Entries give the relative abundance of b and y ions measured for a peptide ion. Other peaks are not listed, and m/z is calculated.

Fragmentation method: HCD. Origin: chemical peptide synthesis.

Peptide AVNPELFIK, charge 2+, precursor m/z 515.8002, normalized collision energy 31
mass=147.113, height=72 "y1";
mass=171.113, height=100 "b2";
mass=260.197, height=47 "y2";
mass=285.156, height=18 "b3";
mass=373.726, height=59 "y6++";
mass=407.265, height=9 "y3";
mass=430.747, height=7 "y7++";
mass=520.349, height=26 "y4";
mass=624.335, height=12 "b6";
mass=649.392, height=10 "y5";
mass=746.445, height=83 "y6";
mass=771.404, height=2 "b7";
mass=860.488, height=58 "y7"

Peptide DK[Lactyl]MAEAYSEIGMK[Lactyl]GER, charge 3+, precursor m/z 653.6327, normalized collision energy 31
mass=175.119, height=25 "y1";
mass=181.095, height=2 "y3++";
mass=281.153, height=1 "y4++";
mass=304.162, height=16 "y2";
mass=316.150, height=20 "b2";
mass=346.673, height=6 "y5++";
mass=359.657, height=1 "b6++";
mass=361.183, height=28 "y3";
mass=431.726, height=10 "y7++";
mass=441.189, height=2 "b7++";
mass=447.191, height=12 "b3";
mass=484.705, height=1 "b8++";
mass=518.228, height=14 "b4";
mass=561.299, height=21 "y4";
mass=647.271, height=7 "b5";
mass=692.340, height=16 "y5";
mass=699.799, height=2 "b12++";
mass=718.308, height=21 "b6";
mass=749.361, height=100 "y6";
mass=822.374, height=4 "y14++";
mass=862.445, height=24 "y7";
mass=881.371, height=3 "b7";
mass=968.403, height=1 "b8";
mass=991.488, height=5 "y8";
mass=1078.520, height=9 "y9";
mass=1097.446, height=1 "b9";
mass=1241.583, height=1 "y10";
mass=1441.663, height=1 "y12";
mass=1598.708, height=1 "b13"

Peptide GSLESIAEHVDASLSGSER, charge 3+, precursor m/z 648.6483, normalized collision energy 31
mass=145.061, height=14 "b2";
mass=175.119, height=54 "y1";
mass=258.145, height=21 "b3";
mass=304.162, height=2 "y2";
mass=324.669, height=3 "y6++";
mass=387.187, height=10 "b4";
mass=391.194, height=2 "y3";
mass=448.215, height=22 "y4";
mass=474.219, height=7 "b5";
mass=535.247, height=84 "y5";
mass=569.772, height=1 "b11++";
mass=579.281, height=33 "y11++";
mass=587.304, height=2 "b6";
mass=643.802, height=10 "y12++";
mass=658.341, height=9 "b7";
mass=679.321, height=39 "y13++";
mass=705.349, height=9 "b14++";
mass=735.363, height=24 "y7";
mass=735.863, height=16 "y14++";
mass=777.376, height=4 "b16++";
mass=779.379, height=100 "y15++";
mass=787.383, height=1 "b8";
mass=806.400, height=33 "y8";
mass=820.892, height=1 "b17++";
mass=843.900, height=42 "y16++";
mass=885.413, height=2 "b18++";
mass=900.442, height=11 "y17++";
mass=921.427, height=53 "y9";
mass=924.442, height=2 "b9";
mass=1020.496, height=26 "y10";
mass=1023.511, height=5 "b10";
mass=1157.555, height=14 "y11";
mass=1209.575, height=1 "b12";
mass=1286.597, height=5 "y12";
mass=1296.607, height=1 "b13";
mass=1357.634, height=2 "y13"

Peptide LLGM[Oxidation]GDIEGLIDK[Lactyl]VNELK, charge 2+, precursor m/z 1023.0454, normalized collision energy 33
mass=147.113, height=17 "y1";
mass=227.175, height=18 "b2";
mass=260.197, height=19 "y2";
mass=284.197, height=34 "b3";
mass=389.239, height=8 "y3";
mass=431.232, height=11 "b4";
mass=488.254, height=4 "b5";
mass=503.282, height=59 "y4";
mass=602.351, height=27 "y5";
mass=603.281, height=22 "b6";
mass=716.365, height=8 "b7";
mass=802.467, height=42 "y6";
mass=845.407, height=7 "b8";
mass=902.429, height=9 "b9";
mass=917.494, height=58 "y7";
mass=966.503, height=4 "y17++";
mass=1015.513, height=5 "b10";
mass=1030.578, height=49 "y8";
mass=1128.597, height=4 "b11";
mass=1143.662, height=19 "y9";
mass=1200.683, height=100 "y10";
mass=1329.726, height=84 "y11";
mass=1442.810, height=33 "y12";
mass=1557.837, height=10 "y13";
mass=1614.859, height=29 "y14";
mass=1818.915, height=4 "y16"